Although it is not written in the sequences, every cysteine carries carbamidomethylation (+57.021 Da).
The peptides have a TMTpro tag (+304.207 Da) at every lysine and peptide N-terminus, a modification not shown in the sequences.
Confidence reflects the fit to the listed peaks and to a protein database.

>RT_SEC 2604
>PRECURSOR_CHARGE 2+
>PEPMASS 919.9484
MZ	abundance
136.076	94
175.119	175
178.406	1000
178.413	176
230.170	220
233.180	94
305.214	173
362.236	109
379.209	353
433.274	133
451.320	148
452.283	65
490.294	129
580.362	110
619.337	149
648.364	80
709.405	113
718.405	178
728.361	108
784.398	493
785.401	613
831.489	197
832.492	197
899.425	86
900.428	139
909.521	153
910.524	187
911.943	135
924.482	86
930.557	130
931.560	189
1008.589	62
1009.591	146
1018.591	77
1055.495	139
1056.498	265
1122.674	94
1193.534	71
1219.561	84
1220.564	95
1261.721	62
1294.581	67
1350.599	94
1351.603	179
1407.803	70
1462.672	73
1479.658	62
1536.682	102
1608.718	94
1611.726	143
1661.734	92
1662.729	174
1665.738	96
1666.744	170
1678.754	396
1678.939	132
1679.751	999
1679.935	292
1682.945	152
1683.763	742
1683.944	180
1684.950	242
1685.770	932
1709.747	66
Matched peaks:
* 136.076 = imm(Y)
* 175.119 = y(1)
* 305.214 = whole tag
* 362.236 = b(1)
* 379.209 = y(3)
* 490.294 = b(2)
* 648.364 = b(4)
* 784.398 = y(6)
* 899.425 = y(7)
* 1055.495 = b(7)
Hits:
1) GQGTYEDYLEGFR | probable, 90%
Calculated monoisotopic mass: 1837.8807 Da
Precursor error: +0.8 ppm
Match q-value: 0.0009
Precursor neutral mass: 1837.882 Da

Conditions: The material is from Homo sapiens. Experimental condition: strain: HCT116; material: cell lysate; extract: soluble fraction after 48-58 °C heat gradient; multiplexed treatments: water control, O-acetyl-ADP-ribose, ADP-ribose, nicotinamide, NAD, AMP (1 mM each). For digestion, trypsin was used. Recorded with HCD fragmentation (instrument: Orbitrap Fusion Lumos).